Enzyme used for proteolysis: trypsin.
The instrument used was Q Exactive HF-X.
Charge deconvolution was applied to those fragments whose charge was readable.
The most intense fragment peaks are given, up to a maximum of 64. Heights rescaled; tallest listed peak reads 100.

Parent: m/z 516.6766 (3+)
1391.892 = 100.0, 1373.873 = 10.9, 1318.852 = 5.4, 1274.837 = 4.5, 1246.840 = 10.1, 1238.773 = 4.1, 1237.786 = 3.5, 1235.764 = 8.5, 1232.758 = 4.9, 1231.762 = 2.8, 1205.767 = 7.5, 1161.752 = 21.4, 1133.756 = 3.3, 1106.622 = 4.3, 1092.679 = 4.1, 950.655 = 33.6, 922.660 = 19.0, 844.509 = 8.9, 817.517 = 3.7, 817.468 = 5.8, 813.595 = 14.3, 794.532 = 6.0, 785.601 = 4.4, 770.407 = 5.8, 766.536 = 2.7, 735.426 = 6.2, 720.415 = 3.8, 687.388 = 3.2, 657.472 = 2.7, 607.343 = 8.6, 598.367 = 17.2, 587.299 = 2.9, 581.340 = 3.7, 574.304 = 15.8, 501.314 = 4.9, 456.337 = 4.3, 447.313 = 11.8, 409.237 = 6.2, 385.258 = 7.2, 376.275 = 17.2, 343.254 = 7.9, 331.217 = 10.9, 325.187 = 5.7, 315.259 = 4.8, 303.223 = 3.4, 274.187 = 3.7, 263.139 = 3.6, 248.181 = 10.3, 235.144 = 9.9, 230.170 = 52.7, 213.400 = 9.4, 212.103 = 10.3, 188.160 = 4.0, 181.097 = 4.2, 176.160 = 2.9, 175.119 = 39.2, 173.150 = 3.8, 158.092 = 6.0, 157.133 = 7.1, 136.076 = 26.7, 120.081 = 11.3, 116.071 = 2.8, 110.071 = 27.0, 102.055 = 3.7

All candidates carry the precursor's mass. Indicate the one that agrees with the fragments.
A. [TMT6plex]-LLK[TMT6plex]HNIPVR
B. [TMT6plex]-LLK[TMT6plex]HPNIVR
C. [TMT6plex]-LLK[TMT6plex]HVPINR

Select B ([TMT6plex]-LLK[TMT6plex]HPNIVR). How many b and y ions match? 11 for A, 13 for B and 9 for C.

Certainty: 0.99
Peak labels:
- immonium H, 110.07
- y1-NH3, 158.09
- y1, 175.12
- cleaved tag, 230.17
- y2, 274.19
- a1, 315.26
- internal PNI, 325.19
- b1, 343.25
- b2, 456.34
- y4, 501.31
- y5-NH3, 581.34
- y5, 598.37
- y6, 735.43
- a3, 785.60
- b3, 813.60
- a4, 922.66
- b4, 950.66
- y7, 1092.68
- a6, 1133.76
- b6, 1161.75
- y8, 1205.77
- a7, 1246.84
- b7, 1274.84